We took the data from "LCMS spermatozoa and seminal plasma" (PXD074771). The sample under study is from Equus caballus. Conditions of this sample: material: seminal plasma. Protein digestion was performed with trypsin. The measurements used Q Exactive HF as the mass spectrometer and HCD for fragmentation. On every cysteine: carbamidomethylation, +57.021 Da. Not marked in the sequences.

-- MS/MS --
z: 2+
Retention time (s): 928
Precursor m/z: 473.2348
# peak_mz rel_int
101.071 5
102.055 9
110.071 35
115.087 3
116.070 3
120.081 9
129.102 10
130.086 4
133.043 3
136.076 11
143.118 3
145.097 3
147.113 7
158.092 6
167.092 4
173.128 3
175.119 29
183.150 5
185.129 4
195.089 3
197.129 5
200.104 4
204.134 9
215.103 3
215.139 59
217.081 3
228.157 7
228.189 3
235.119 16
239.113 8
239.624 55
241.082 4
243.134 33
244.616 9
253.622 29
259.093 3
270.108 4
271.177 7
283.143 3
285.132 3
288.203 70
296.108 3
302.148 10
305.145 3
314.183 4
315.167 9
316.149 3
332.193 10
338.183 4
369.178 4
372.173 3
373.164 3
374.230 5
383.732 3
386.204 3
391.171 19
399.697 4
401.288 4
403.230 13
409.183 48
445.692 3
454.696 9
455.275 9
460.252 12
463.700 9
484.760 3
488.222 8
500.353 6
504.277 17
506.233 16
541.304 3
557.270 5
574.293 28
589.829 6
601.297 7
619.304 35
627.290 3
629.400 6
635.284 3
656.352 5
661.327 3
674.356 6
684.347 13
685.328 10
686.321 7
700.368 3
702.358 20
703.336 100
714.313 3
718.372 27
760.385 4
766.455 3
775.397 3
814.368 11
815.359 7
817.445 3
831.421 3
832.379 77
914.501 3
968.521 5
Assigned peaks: 175.12 y(1) +R, 288.20 y(2) +L, 403.23 y(3) +D, 460.25 y(4) +G, 574.29 y(5) +N, 703.34 y(6) +E, 832.38 y(7) +E, 243.13 b(2) +IE, 372.17 b(3) +E, 158.09 y(1)-NH3, 271.18 y(2)-NH3, 386.20 y(3)-NH3, 557.27 y(5)-NH3, 685.33 y(6)-H2O, 814.37 y(7)-H2O, 815.36 y(7)-NH3, 215.14 a(2), 241.08 EE-H2O internal, 259.09 EE internal, 102.06 Imm-E
Sequences that fit:
1. IEENGDLR, probability 99%
Modified residues: none
Elemental formula: C38H64N12O16
Calculated mass: 944.4563 Da
Precursor error: -1.3 ppm
Cleavages seen: 7 of 7
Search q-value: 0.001
Protein: Lipocalin 9 (LCN9, F7AXE4)
Protein positions: 50-57
Observed mass: 944.455 Da
Residues whose order the peaks leave open: none